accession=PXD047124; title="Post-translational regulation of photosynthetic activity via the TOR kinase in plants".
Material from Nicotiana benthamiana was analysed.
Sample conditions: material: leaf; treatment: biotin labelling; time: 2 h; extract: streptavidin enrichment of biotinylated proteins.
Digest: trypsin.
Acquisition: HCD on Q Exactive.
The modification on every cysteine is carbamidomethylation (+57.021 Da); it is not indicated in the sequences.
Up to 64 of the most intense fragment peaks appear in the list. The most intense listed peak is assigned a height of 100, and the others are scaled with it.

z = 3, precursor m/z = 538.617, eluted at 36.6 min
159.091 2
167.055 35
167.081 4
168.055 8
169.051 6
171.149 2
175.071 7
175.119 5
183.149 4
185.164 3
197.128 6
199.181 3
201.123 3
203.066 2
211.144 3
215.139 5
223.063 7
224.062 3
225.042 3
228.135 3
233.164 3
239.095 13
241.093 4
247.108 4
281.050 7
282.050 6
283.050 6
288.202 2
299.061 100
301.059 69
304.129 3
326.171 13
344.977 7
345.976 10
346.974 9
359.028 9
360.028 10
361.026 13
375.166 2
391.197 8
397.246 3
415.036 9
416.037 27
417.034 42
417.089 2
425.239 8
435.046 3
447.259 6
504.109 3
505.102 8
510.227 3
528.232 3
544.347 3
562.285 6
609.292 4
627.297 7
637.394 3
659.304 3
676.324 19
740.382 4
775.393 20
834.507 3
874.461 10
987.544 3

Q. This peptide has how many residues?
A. 16 residues long.

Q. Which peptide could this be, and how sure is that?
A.
- DSPLDVIVVNDSGGVK 0.99

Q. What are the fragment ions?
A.
* 175.07 = a2
* 203.07 = b2
* 447.26 = y5
* 528.23 = b5
* 562.29 = y6
* 609.29 = b6-H2O
* 627.30 = b6
* 659.30 = y7-NH3
* 676.32 = y7
* 740.38 = b7
* 775.39 = y8
* 874.46 = y9
* 987.54 = y10